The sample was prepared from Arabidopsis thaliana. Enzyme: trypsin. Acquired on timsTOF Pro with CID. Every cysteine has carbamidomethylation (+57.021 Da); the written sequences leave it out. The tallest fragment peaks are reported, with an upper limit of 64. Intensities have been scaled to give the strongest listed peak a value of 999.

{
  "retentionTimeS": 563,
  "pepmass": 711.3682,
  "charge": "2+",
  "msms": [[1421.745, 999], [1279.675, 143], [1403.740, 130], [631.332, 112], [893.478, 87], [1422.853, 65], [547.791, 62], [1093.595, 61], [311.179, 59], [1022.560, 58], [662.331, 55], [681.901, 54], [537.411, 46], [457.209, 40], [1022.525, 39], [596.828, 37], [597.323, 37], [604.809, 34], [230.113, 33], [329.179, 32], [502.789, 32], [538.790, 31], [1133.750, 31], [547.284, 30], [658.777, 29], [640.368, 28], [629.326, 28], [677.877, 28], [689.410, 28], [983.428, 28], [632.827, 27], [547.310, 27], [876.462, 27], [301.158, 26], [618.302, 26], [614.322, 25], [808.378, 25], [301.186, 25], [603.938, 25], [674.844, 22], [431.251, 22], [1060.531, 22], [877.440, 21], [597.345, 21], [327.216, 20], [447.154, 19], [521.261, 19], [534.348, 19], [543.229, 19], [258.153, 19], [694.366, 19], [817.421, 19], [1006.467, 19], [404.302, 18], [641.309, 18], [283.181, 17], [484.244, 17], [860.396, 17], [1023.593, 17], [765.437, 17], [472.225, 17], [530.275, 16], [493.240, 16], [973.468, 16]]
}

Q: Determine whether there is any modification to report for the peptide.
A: The answer is no.

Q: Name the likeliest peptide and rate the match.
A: AASVAEEETMKKK (confident, 99%)

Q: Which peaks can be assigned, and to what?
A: 534.348 is y(4); 893.478 is y(7) +EET; 1022.525 is y(8) +E; 547.284 is y(9)^2 +A; 1279.675 is y(11) +SV; 230.113 is b(3) +AAS; 329.179 is b(4) +V; 876.462 is y(7)-NH3; 631.332 is y(11)-H2O^2; 301.186 is a(4); 1421.745 is precursor

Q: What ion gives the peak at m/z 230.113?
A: The annotation at m/z 230.113 is b(3), which stands for the first 3 residues (AAS), charge 1+.